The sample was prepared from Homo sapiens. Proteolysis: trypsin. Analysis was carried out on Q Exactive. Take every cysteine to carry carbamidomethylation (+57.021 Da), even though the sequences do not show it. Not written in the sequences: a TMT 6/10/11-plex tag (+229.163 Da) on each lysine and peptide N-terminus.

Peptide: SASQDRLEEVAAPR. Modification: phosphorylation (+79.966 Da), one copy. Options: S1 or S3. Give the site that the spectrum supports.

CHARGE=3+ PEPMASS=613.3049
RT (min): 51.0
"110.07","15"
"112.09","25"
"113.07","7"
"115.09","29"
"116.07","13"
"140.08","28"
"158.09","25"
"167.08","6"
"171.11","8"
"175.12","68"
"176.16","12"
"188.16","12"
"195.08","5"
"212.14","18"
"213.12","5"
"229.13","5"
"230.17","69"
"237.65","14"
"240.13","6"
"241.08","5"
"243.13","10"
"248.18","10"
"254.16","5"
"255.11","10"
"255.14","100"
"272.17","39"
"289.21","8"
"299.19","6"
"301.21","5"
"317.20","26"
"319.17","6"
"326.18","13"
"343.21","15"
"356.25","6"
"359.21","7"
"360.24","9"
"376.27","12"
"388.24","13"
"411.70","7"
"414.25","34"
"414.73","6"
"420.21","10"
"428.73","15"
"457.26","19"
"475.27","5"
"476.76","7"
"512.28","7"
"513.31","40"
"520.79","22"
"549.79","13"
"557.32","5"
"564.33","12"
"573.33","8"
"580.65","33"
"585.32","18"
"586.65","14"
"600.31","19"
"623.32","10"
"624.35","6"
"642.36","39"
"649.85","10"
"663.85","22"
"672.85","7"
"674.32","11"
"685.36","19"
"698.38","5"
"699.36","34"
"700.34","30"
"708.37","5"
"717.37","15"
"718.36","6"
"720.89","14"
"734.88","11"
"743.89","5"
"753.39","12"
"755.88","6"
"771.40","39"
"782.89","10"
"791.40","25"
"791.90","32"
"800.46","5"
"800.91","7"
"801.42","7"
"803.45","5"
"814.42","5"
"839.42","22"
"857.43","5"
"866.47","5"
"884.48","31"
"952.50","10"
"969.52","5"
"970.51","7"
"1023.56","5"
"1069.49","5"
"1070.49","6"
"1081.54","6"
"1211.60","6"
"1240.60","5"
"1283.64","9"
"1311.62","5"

The peptide is SAS(ph)QDRLEEVAAPR; the site is S3. Take b1 at 317.20 and b2 at 388.24: this evidence fits S3 and not S1.

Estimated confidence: near certain, 99%
Ions assigned:
* 112.09 = imm. R-17
* 158.09 = y1-17
* 171.11 = internal VA
* 175.12 = y1
* 230.17 = cleaved tag
* 240.13 = internal AAP
* 243.13 = internal LE
* 254.16 = y2-18
* 255.14 = y2-17
* 272.17 = y2
* 289.21 = a1
* 317.20 = b1
* 326.18 = y3-17
* 343.21 = y3
* 360.24 = a2
* 388.24 = b2
* 414.25 = y4
* 428.73 = b6-98^2+
* 457.26 = b3-98
* 512.28 = y9-17^2+
* 513.31 = y5
* 520.79 = y9^2+
* 549.79 = b8-98^2+
* 580.65 = prec-98^3+
* 585.32 = b4-98
* 624.35 = y6-18
* 642.36 = y6
* 663.85 = b10-98^2+
* 699.36 = b11-98^2+
* 700.34 = b5-98
* 734.88 = b12-98^2+
* 753.39 = y7-18
* 771.40 = y7
* 866.47 = y8-18
* 884.48 = y8
* 969.52 = b7-98
* 1023.56 = y9-17